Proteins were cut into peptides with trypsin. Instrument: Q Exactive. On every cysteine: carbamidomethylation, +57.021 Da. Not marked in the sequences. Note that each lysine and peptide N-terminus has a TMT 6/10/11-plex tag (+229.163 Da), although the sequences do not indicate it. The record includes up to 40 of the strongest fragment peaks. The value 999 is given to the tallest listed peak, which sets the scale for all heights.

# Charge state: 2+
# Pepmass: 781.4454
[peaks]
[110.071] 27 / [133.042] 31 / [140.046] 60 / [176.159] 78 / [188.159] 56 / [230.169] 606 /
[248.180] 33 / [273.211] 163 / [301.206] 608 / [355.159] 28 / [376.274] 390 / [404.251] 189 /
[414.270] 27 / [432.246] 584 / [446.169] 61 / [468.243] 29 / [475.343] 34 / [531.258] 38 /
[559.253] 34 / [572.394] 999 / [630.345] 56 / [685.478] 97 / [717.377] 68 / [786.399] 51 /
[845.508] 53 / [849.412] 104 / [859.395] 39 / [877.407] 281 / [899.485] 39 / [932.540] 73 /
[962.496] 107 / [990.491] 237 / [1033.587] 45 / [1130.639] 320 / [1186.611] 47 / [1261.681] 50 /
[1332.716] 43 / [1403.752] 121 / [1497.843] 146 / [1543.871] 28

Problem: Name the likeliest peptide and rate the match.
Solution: AMPTSCIPVK (prob. 99%)

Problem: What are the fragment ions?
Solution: 133.042 imm(C(cam)); 230.169 cleaved tag; 273.211 a(1); 301.206 b(1); 376.274 y(1); 404.251 a(2); 432.246 b(2); 446.169 internal PTSC; 475.343 y(2); 559.253 internal PTSCI; 572.394 y(3); 630.345 b(4); 685.478 y(4); 717.377 b(5); 845.508 y(5); 849.412 a(6); 859.395 b(6)-H2O; 877.407 b(6); 932.540 y(6); 962.496 a(7); 990.491 b(7); 1033.587 y(7); 1130.639 y(8); 1186.611 b(9); 1261.681 y(9)

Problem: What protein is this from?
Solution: UMOD/GP2/OIT3-like D8C domain-containing protein (NEMVEDRAFT_v1g239786, A7RPI5), residues 217 to 226.

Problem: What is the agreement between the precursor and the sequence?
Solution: Theory gives m/z 781.4460; the error is then -0.7 ppm.